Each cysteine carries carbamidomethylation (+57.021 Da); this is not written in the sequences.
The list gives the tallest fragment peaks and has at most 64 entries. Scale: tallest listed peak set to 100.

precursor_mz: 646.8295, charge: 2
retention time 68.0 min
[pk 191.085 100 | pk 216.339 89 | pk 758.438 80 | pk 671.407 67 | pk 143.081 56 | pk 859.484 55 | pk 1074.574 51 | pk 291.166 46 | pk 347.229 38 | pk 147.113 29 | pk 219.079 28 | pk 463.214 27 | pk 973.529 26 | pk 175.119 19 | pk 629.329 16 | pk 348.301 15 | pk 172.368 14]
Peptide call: SMTNTSGPGISLK [99%]
Modifications: none | Elemental formula: C53H93N15O20S | Cleavages seen: 7 of 12 | Protein: OorA subunit of 2-oxoglutarate:acceptor oxidoreductase (NAMH_1228, B9L5I3) | Measured neutral mass: 1291.644 Da | Order taken from the database: S1-M2, G7-I10, S11-L12
Interpreted peaks: 147.11 y1, 191.09 a2, 219.08 b2, 347.23 y3, 671.41 y7, 758.44 y8, 859.48 y9, 973.53 y10, 1074.57 y11

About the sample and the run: Source species: Nautilia sp. PV-1. Conditions of this sample: strain: PV-1; material: cells; genome: NZ_CP026530. The digestion used trypsin. Spectrometer: Q Exactive HF.